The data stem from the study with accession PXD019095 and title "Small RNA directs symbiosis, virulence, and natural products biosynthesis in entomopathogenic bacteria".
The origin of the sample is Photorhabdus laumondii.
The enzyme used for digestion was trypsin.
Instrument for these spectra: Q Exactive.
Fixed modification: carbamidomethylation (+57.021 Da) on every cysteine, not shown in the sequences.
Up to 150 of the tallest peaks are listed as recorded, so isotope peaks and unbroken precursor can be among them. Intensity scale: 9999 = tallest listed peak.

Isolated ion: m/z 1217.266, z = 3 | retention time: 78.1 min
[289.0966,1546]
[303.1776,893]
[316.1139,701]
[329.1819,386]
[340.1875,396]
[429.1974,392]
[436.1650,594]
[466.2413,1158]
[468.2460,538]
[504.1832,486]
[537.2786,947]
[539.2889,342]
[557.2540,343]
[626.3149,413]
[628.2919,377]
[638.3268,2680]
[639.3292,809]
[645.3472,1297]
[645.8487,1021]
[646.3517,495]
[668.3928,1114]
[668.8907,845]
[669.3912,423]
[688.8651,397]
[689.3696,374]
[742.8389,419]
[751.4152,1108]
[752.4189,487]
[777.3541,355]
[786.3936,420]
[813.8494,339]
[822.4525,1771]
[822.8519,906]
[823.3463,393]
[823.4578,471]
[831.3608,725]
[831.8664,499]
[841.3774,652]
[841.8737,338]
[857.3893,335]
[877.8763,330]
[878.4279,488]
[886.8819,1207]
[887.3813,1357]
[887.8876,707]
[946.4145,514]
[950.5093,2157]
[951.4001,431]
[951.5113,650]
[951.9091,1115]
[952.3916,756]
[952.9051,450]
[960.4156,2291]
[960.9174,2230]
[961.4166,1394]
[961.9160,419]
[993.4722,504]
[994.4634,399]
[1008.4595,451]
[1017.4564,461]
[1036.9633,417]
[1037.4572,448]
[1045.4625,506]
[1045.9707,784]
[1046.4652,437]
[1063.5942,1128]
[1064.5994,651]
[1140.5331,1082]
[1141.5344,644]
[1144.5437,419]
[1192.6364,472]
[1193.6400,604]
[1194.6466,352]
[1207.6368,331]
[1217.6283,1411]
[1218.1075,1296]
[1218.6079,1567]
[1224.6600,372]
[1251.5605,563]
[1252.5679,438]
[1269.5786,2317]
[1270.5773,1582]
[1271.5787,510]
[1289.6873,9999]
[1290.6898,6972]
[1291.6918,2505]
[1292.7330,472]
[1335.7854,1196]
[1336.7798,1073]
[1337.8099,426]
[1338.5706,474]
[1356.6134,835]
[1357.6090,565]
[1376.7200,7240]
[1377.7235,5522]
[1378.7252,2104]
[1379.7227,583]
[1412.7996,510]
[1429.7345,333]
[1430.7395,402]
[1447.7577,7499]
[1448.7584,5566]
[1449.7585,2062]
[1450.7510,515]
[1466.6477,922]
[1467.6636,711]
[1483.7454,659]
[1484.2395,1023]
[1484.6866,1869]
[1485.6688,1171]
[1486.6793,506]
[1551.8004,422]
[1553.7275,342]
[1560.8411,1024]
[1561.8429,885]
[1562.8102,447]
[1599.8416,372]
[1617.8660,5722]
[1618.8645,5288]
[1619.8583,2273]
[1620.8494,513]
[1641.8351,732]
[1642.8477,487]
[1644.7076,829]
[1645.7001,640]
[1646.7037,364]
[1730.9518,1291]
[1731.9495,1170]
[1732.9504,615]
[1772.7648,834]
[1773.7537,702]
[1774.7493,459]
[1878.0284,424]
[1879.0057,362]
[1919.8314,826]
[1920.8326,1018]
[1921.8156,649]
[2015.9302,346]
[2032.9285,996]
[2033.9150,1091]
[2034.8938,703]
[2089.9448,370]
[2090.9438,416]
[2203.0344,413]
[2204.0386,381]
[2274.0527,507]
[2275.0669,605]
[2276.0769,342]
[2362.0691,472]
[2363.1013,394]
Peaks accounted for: 289.0966 (internal QC) | 303.1776 (y3) | 316.1139 (b3) | 329.1819 (internal GIAS) | 340.1875 (internal PEI) | 429.1974 (b4) | 436.1650 (internal CQF) | 466.2413 (y4) | 468.2460 (internal PEIQ) | 504.1832 (internal SQCQ) | 537.2786 (y5) | 539.2889 (internal PEIQA) | 557.2540 (b5) | 628.2919 (b6) | 638.3268 (y6) | 639.3292 (y6 isotope) | 645.3472 (y12++) | 645.8487 (y12++ isotope) | 646.3517 (y12++ 2nd isotope) | 688.8651 (y13++) | 689.3696 (y13++ isotope) | 742.8389 (b13++) | 751.4152 (y7) | 752.4189 (y7 isotope) | 813.8494 (b14-H2O++) | 822.4525 (y8) | 822.8519 (b14++) | 823.3463 (b14++ isotope) | 823.4578 (y8 isotope) | 877.8763 (b15-H2O++) | 878.4279 (b8) | 886.8819 (b15++) | 887.3813 (b15++ isotope) | 887.8876 (b15++ 2nd isotope) | 950.5093 (y9) | 951.4001 (b16-H2O++) | 951.5113 (y9 isotope) | 951.9091 (b16-NH3++) | 960.4156 (b16++) | 960.9174 (b16++ isotope) | 961.4166 (b16++ 2nd isotope) | 961.9160 (b16++ 3rd isotope) | 993.4722 (b9) | 994.4634 (b9 isotope) | 1008.4595 (b17-NH3++) | 1036.9633 (b18-NH3++) | 1037.4572 (b18-NH3++ isotope) | 1045.4625 (b18++) | 1045.9707 (b18++ isotope) | 1046.4652 (b18++ 2nd isotope) | 1063.5942 (y10) | 1064.5994 (y10 isotope) | 1140.5331 (b10) | 1141.5344 (b10 isotope) | 1192.6364 (y11) | 1193.6400 (y11 isotope) | 1194.6466 (y11 2nd isotope) | 1251.5605 (b11-H2O) | 1252.5679 (b11-H2O isotope) | 1269.5786 (b11) | 1270.5773 (b11 isotope) | 1271.5787 (b11 2nd isotope) | 1289.6873 (y12) | 1290.6898 (y12 isotope) | 1291.6918 (y12 2nd isotope) | 1356.6134 (b12) | 1357.6090 (b12 isotope) | 1376.7200 (y13) | 1377.7235 (y13 isotope) | 1378.7252 (y13 2nd isotope) | 1379.7227 (y13 3rd isotope) | 1429.7345 (y14-H2O) | 1430.7395 (y14-NH3) | 1447.7577 (y14) | 1448.7584 (y14 isotope) | 1449.7585 (y14 2nd isotope) | 1450.7510 (y14 3rd isotope) | 1466.6477 (b13-H2O) | 1467.6636 (b13-H2O isotope) | 1484.6866 (b13) | 1485.6688 (b13 isotope) | 1486.6793 (b13 2nd isotope) | 1560.8411 (y15) | 1561.8429 (y15 isotope) | 1599.8416 (y16-H2O) | 1617.8660 (y16) | 1618.8645 (y16 isotope) | 1619.8583 (y16 2nd isotope) | 1620.8494 (y16 3rd isotope) | 1644.7076 (b14) | 1645.7001 (b14 isotope) | 1646.7037 (b14 2nd isotope) | 1730.9518 (y17) | 1731.9495 (y17 isotope) | 1732.9504 (y17 2nd isotope) | 1772.7648 (b15) | 1773.7537 (b15 isotope) | 1774.7493 (b15 2nd isotope) | 1878.0284 (y18) | 1879.0057 (y18 isotope) | 1919.8314 (b16) | 1920.8326 (b16 isotope) | 1921.8156 (b16 2nd isotope) | 2032.9285 (b17) | 2033.9150 (b17 isotope) | 2034.8938 (b17 2nd isotope) | 2089.9448 (b18) | 2090.9438 (b18 isotope) | 2203.0344 (b19) | 2204.0386 (b19 isotope) | 2274.0527 (b20) | 2275.0669 (b20 isotope) | 2276.0769 (b20 2nd isotope)
Possible peptides:
* EDALQALHDFESQCQFIGIASPEIQAITAYAGR: high, 90%
PTMs: only the fixed ones
Elemental formula: C160H245N43O53S
Calculated monoisotopic mass: 3648.7519 Da
Intensity explained: 86%
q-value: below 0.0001
Precursor neutral mass: 3648.776 Da
Residues the ladder does not order: E1-A3, L7-H8, A31-R33